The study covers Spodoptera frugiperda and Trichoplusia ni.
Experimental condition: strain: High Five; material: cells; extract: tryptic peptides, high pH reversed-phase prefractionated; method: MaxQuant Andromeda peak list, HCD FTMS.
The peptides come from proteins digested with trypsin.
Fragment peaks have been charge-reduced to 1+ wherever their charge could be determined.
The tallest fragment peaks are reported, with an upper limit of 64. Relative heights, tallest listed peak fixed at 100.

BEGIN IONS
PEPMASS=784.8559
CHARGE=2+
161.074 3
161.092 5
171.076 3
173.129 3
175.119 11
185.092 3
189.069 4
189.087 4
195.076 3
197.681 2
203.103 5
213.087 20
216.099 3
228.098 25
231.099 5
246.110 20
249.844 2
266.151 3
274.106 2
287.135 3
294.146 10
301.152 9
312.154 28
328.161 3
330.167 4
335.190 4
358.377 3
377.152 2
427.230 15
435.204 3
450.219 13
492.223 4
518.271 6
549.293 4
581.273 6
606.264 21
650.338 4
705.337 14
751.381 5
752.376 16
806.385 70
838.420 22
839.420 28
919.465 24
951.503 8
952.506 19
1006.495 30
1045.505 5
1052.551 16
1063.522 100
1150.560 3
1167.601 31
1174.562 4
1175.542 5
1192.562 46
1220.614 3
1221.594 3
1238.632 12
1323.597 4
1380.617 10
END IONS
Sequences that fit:
1) TSGMEGSITVNGMER - near certain
Calculated mass: 1567.6970 Da | Precursor mass error: +0.1 ppm | Residues the ladder does not order: T1-S2, M13-E14
Fragment assignments: 161.07 internal-GM-28; 161.09 a2; 171.08 b2-18; 175.12 y1; 189.07 internal-GM; 189.09 b2; 228.10 b3-18; 246.11 b3; 274.11 internal-EGS; 287.14 y2-17; 377.15 b4; 435.20 y3; 492.22 y4; 606.26 y5; 705.34 y6; 806.39 y7; 919.47 y8; 1006.50 y9; 1045.51 y10-18; 1063.52 y10; 1174.56 y11-18; 1175.54 y11-17; 1192.56 y11; 1323.60 y12; 1380.62 y13